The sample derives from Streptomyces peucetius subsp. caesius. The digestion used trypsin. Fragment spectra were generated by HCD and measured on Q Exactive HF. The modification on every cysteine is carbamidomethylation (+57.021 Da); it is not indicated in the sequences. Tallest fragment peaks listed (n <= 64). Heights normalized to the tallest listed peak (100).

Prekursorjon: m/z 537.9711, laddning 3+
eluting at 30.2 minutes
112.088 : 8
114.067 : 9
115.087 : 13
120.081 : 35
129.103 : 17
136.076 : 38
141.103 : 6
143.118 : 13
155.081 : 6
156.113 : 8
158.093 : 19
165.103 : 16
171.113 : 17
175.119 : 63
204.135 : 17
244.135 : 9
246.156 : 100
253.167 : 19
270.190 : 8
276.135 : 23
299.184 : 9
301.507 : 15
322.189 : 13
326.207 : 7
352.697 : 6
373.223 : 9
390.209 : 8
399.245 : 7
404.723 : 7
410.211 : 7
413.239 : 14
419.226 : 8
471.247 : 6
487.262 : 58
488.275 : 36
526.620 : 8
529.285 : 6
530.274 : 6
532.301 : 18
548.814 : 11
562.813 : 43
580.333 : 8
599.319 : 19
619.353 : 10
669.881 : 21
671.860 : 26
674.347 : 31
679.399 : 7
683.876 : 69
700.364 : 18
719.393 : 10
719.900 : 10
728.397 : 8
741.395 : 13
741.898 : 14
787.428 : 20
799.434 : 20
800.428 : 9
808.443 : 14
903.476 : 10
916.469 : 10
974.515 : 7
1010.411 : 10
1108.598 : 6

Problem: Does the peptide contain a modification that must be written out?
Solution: No, there is none to report.

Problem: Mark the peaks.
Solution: [(175.119, "y1 +R"), (246.156, "y2 +A"), (488.275, "y4 +IE"), (674.347, "y6 +GE"), (787.428, "y7 +L"), (916.469, "y8 +E"), (671.860, "y12^2"), (270.190, "b2 +IR"), (299.184, "b5^2 +GNR"), (413.239, "b7^2 +VE"), (562.813, "b10^2 +LGE"), (619.353, "b11^2 +I"), (683.876, "b12^2 +E"), (719.393, "b13^2 +A"), (158.093, "y1-NH3"), (599.319, "y5-H2O"), (741.395, "y13-NH3^2"), (253.167, "b2-NH3"), (580.333, "b5-NH3"), (679.399, "b6-NH3"), (808.443, "b7-NH3"), (404.723, "b7-NH3^2"), (532.301, "parent-NH3^3"), (143.118, "internal-LG-CO"), (171.113, "internal-LG"), (112.088, "R-NH3 immonium"), (719.900, "b13^2 iso1"), (741.898, "y13-NH3^2 iso1")]

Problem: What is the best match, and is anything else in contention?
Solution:
#1 IRGNRVELGEIEAR (0.99)

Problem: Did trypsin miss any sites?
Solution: n = 2; after R2 and R5.

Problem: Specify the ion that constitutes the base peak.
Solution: It is y2 at m/z 246.156: the last 2 residues (AR), charge 1+.